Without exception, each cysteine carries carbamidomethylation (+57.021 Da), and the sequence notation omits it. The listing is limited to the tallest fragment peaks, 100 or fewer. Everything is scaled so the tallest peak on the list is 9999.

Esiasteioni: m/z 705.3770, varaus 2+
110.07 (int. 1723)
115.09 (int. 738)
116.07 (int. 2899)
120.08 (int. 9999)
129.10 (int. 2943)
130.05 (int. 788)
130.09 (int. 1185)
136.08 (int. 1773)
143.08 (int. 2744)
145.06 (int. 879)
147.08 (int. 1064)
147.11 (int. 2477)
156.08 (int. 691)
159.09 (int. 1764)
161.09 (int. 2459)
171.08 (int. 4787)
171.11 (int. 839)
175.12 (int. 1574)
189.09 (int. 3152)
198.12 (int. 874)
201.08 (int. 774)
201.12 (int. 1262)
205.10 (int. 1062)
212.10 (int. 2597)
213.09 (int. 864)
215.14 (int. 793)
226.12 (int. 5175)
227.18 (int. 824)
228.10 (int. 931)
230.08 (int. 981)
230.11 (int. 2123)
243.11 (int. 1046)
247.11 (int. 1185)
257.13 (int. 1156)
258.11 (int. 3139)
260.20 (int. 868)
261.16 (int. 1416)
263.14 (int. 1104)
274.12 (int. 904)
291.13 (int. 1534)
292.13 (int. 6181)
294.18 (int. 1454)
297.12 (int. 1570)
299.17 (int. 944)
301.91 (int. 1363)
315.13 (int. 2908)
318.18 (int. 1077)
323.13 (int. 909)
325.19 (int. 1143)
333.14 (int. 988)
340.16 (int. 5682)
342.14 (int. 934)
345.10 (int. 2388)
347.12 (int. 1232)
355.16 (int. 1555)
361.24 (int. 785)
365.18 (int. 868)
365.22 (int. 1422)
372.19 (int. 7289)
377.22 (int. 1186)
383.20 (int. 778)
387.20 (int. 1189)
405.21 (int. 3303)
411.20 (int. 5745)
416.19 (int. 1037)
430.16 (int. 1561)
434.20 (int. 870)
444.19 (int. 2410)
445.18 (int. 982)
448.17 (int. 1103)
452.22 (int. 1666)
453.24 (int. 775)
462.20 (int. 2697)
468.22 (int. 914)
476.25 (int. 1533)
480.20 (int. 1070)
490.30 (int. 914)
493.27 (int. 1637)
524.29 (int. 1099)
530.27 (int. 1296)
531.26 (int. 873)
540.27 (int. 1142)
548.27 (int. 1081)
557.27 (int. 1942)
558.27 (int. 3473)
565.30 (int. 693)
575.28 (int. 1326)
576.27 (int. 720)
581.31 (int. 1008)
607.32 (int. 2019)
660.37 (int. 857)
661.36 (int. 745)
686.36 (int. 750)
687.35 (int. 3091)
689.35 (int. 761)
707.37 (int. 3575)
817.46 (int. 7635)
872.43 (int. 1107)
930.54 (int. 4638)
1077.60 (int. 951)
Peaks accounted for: F immonium (120.08); y1-H2O (129.10); y1-NH3 (130.09); y1 (147.11); a2 (161.09); b2-H2O (171.08); b2 (189.09); b3-H2O (258.11); int. SGF-H2O (274.12); int. SGF (292.13); y2 (294.18); b4-H2O (315.13); int. GFL (318.18); int. IPN (325.19); b4 (333.14); int. PNQ (340.16); y3 (365.22); int. SGFL (405.21); int. PNQA (411.20); a5 (452.22); int. IPNQ (453.24); b5-H2O (462.20); y4-NH3 (476.25); b5 (480.20); y4 (493.27); int. PNQAF (558.27); b6-H2O (575.28); y5 (607.32); y6-NH3 (687.35); y7 (817.46); y8 (930.54); y9 (1077.60)
Putative IDs:
1. STSGFLIPNQAFK (near certain, 99%)
PTMs: none | Monoisotopic mass: 1408.7351 Da | Cleavages seen: 9 of 12 | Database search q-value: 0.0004 | Neutral mass: 1408.739 Da | Order not fixed by the main ion series: S1-T2, S3-G4, I7-P8

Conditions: Protein cleavage by trypsin. Spectra were recorded on Q Exactive using HCD fragmentation.